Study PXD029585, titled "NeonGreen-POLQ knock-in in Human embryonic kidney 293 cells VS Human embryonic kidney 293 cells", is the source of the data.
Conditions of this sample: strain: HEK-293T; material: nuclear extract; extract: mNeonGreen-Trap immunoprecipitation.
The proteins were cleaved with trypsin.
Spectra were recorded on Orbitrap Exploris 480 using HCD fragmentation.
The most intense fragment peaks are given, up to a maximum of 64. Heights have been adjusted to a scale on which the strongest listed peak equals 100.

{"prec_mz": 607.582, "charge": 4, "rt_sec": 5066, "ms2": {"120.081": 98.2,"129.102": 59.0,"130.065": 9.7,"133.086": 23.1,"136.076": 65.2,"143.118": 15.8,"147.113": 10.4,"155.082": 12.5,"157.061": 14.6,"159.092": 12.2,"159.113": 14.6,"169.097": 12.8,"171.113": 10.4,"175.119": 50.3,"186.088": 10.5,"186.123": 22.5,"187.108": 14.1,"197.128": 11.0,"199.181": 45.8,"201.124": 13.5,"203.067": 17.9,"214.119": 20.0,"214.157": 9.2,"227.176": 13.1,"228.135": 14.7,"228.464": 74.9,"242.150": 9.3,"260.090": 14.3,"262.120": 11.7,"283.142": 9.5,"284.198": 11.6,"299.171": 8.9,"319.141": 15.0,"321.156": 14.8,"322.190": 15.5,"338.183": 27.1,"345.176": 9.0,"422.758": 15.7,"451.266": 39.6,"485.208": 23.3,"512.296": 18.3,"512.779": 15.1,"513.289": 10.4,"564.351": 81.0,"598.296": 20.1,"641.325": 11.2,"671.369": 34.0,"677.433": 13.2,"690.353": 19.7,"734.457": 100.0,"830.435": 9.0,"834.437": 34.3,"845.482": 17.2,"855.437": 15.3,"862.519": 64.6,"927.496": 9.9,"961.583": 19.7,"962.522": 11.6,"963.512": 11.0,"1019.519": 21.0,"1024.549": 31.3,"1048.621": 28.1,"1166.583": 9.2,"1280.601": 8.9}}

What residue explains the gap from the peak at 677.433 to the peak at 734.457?
The distance between the peaks is 57.024, which fits the residue mass of glycine (G), 57.021.

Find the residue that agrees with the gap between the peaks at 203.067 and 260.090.
Here the gap is 57.023, a match for glycine (G) with its residue mass of 57.021.

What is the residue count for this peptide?
The peptide is 22 residues long.

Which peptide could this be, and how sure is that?
SDGIKGLYQGFNVSVQGIIIYR
Confidence in the match: confident, 99%
Close rivals: none

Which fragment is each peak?
| m/z | ion |
|---|---|
| 175.12 | y1 |
| 338.18 | y2 |
| 451.27 | y3 |
| 564.35 | y4 |
| 677.43 | y5 |
| 734.46 | y6 |
| 862.52 | y7 |
| 961.58 | y8 |
| 1048.62 | y9 |
| 203.07 | b2 |
| 260.09 | b3 |
| 671.37 | b7 |
| 834.44 | b8 |
| 1019.52 | b10 |
| 1166.58 | b11 |
| 690.35 | b13 2+ |
| 321.16 | y2-NH3 |
| 845.48 | y7-NH3 |
| 143.12 | int. GI-CO |
| 159.11 | int. VS-CO |
| 169.10 | int. VS-H2O |
| 171.11 | int. GI |
| 186.09 | int. QG |
| 186.12 | int. KG |
| 187.11 | int. VS |
| 199.18 | int. II-CO |
| 214.12 | int. NV |
| 227.18 | int. II |
| 228.14 | int. VQ |
| 262.12 | int. FN |
| 284.20 | int. GII |
| 299.17 | int. QGI |
| 319.14 | int. GFN |
| 120.08 | immonium F |
| 136.08 | immonium Y |

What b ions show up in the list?
b2, b3, b7, b8, b10, b11 and b13.

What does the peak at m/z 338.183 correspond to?
You are looking at y2 at m/z 338.183, which corresponds to the last 2 residues (YR), charge 1+.

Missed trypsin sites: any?
The chain stayed uncut after K5, which makes 1.